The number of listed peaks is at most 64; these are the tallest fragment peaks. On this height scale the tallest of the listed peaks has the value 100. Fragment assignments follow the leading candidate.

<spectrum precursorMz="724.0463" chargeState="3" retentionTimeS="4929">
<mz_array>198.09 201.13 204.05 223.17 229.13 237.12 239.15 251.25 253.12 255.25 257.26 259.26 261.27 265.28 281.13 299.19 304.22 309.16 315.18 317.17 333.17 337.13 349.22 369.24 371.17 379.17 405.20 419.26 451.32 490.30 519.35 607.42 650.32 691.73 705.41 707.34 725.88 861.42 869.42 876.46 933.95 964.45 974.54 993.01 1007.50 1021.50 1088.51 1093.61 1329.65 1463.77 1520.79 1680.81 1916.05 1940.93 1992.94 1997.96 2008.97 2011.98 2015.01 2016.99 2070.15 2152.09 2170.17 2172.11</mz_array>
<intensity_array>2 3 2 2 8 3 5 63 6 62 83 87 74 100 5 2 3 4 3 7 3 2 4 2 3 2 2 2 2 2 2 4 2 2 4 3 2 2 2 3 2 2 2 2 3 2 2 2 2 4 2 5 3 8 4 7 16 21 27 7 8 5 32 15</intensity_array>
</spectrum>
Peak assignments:
451.32: y1 +K(+304.21)
607.42: y2 +R
304.22: y2(2+)
1093.61: y6
1463.77: y9 +PC(+57.02)I
1520.79: y10 +G
1680.81: y11 +C(+57.02)
419.26: b1 +(+304.21)-N
490.30: b2 +A
650.32: b3 +C(+57.02)
707.34: b4 +G
705.41: y3-NH3
Proposed peptide: (+304.21)-NAC(+57.02)GPC(+57.02)IGQWDRK(+304.21) (0.50) / other (0.50)

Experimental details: The sample was taken from Cricetulus griseus. The sample: run type: fraction series; strain: CHO-K1 GS; material: cells; extract: tryptic peptides, high pH reversed-phase fraction; fraction: fraction 3. Proteins were subjected to digestion with trypsin. The mass spectrometer used for acquisition was timsTOF Pro.